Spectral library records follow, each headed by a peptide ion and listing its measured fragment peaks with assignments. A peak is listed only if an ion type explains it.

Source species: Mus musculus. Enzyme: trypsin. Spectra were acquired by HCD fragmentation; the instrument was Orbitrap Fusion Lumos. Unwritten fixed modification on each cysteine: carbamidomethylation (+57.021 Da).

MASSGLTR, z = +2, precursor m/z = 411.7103
175.0901; 55% <a(2)>
175.1182; 22% <y(1)>
203.0849; 22% <b(2)>
259.1392; 6% <y(2)-NH3>
276.1667; 4% <y(2)>
290.1173; 4% <b(3)>
389.2513; 3% <y(3)>
446.2730; 16% <y(4)>
533.3044; 25% <y(5)>
602.3284; 4% <y(6)-H2O>
620.3367; 100% <y(6)>
673.3643; 10% <y(7)-H2O>
691.3732; 62% <y(7)>
ID confidence: near certain, 99%

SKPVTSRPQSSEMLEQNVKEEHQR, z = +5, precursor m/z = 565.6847
169.1334; 51% <PV-CO internal>
197.1283; 20% <PV internal>
198.1230; 10% <b(2)-H2O>
216.1340; 39% <b(2)>
413.7151; 12% <y(6)^2>
440.2350; 8% <y(3)>
520.2698; 15% <y(8)^2>
569.2782; 12% <y(4)>
575.2914; 14% <y(9)-H2O^2>
575.7861; 22% <y(9)-NH3^2>
584.2946; 22% <y(9)^2>
639.8135; 17% <y(10)-H2O^2>
642.8306; 23% <b(12)^2>
648.8184; 51% <y(10)^2>
698.3196; 23% <y(5)>
705.3600; 26% <y(11)^2>
708.3524; 22% <b(13)^2>
770.8859; 11% <y(12)^2>
771.3785; 23% <y(19)^3>
805.0546; 100% <y(20)^3>
826.4179; 34% <y(6)>
835.4043; 9% <y(13)^2>
838.0848; 26% <y(21)^3>
838.4120; 60% <y(21)^3 M+1>
ID confidence: near certain, 99%

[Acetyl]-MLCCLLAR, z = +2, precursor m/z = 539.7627
133.0431; 15% <imm(C(cam))>
146.0634; 17% <a(1)>
175.1192; 15% <y(1)>
246.1563; 37% <y(2)>
287.1433; 16% <b(2)>
359.2407; 20% <y(3)>
396.6953; 22% <y(6)^2>
472.3232; 21% <y(4)>
632.3575; 96% <y(5)>
792.3853; 100% <y(6)>
905.4661; 33% <y(7)>
ID confidence: near certain, 99%

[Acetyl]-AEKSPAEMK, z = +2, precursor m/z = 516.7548
129.1015; 100% <y(1)-H2O>
130.0856; 16% <y(1)-NH3>
147.1128; 40% <y(1)>
278.1527; 51% <y(2)>
395.7085; 15% <y(7)^2>
440.2157; 14% <b(4)-H2O>
458.2220; 17% <b(4)>
575.2855; 43% <y(5)>
644.3083; 12% <y(6)-H2O>
662.3177; 79% <y(6)>
755.3589; 56% <b(7)>
790.4109; 20% <y(7)>
ID confidence: near certain, 99%